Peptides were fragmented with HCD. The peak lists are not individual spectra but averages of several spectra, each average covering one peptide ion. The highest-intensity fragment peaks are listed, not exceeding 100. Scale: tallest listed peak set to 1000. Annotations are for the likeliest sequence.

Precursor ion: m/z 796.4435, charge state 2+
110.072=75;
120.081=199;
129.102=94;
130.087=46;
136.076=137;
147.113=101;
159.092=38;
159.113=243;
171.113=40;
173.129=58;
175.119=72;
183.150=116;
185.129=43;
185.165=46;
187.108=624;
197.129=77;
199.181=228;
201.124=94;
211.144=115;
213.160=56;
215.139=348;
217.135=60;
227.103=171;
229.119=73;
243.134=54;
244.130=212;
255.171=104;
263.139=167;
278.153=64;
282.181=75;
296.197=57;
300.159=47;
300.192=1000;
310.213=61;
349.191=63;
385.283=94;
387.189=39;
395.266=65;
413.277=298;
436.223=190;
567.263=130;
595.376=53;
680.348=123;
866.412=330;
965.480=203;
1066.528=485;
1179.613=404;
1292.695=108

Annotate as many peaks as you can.
y1-H2O = 129.102, y1-NH3 = 130.087, y1 = 147.113, a2 = 159.113, int VA = 171.113, int TV-CO = 173.129, int VL-CO = 185.165, b2 = 187.108, int IT-H2O = 197.129, int TV = 201.124, int VL = 213.160, int IT = 215.139, int DI = 229.119, y2 = 278.153, b3-H2O = 282.181, int ADI = 300.159, b3 = 300.192, y3 = 349.191, a4 = 385.283, int TVAD = 387.189, b4-H2O = 395.266, b4 = 413.277, y4 = 436.223, y5 = 567.263, y6 = 680.348, y8 = 866.412, y9 = 965.480, y10 = 1066.528, y11 = 1179.613, y12 = 1292.695

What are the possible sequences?
SVLIITVADIMSAMK
Reliability: 0.99
Close rivals: none close